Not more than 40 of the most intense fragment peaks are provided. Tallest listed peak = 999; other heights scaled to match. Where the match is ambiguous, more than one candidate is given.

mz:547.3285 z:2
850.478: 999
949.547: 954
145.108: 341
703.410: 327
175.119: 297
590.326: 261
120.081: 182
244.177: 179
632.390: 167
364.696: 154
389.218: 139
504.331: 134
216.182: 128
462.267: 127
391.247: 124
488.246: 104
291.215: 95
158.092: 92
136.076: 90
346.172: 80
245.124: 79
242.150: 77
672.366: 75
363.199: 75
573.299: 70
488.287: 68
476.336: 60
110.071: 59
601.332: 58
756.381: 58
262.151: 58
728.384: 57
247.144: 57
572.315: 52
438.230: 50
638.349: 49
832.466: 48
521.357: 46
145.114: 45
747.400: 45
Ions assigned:
y1+ +R	175.119
y2+ +S	262.151
y3+ +T	363.199
y4+ +V	462.267
y5+ +Q	590.326
y6+ +L	703.410
y7+ +F	850.478
b1+ +(itraq4)-V	244.177
b2+ +F	391.247
b3+ +L	504.331
b4+ +Q	632.390
y1-NH3+	158.092
y2-NH3+	245.124
y3-NH3+	346.172
y5-H2O+	572.315
y5-NH3+	573.299
y7-H2O+	832.466
a1+	216.182
a3+	476.336
internal LQ	242.150
internal FLQ	389.218
internal FLQV	488.287
Imm-F	120.081
whole tag	145.108
Call: (itraq4)-VFLQVTSR
Estimated confidence: secure
Other contenders: nothing close
Modifications: an iTRAQ 4-plex tag on the N-terminus
Calculated monoisotopic mass: 1092.6413 Da
Matched intensity: 68%
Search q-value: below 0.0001
Taxon: Mus musculus
Observed mass: 1092.642 Da
Order taken from the database: none

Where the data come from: The sample analysed here came from Mus musculus. Experimental condition: material: sperm; itraq mix: Cmtm4 knockout and wild type. Enzymatic digestion was performed using trypsin. The mass spectrometer was Q Exactive.